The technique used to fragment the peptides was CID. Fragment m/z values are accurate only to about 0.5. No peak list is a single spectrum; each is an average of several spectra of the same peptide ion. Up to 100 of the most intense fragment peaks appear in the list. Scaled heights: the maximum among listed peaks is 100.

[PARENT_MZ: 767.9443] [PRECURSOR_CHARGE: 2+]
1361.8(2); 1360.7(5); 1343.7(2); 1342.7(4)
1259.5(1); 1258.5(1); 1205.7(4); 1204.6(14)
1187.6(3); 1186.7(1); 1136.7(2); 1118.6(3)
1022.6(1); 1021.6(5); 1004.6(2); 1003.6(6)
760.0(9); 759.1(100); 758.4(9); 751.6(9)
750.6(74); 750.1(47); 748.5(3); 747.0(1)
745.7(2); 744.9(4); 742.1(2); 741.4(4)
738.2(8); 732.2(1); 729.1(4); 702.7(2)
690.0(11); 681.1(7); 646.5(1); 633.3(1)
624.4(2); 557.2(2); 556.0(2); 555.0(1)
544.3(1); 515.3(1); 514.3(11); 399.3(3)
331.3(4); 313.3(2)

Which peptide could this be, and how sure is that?
- RIEDIHLLVDRR [high, 99%]

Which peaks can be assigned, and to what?
331.3 [y2], 399.3 [b3], 514.3 [b4], 515.3 [b4 isotope], 690.0 [y11^2+], 759.1 [precursor-H2O^2+], 1003.6 [y8-H2O], 1021.6 [y8], 1022.6 [y8 isotope], 1118.6 [y9-H2O], 1187.6 [b10-NH3], 1204.6 [b10], 1205.7 [b10 isotope], 1342.7 [b11-H2O]

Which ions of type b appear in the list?
b3, b4 and b10.

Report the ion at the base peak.
Ion: precursor-H2O^2+. m/z: 759.1. Corresponds to the whole peptide after loss of water.

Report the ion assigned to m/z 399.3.
The signal at m/z 399.3 corresponds to b3, namely the first 3 residues (RIE), charge 1+.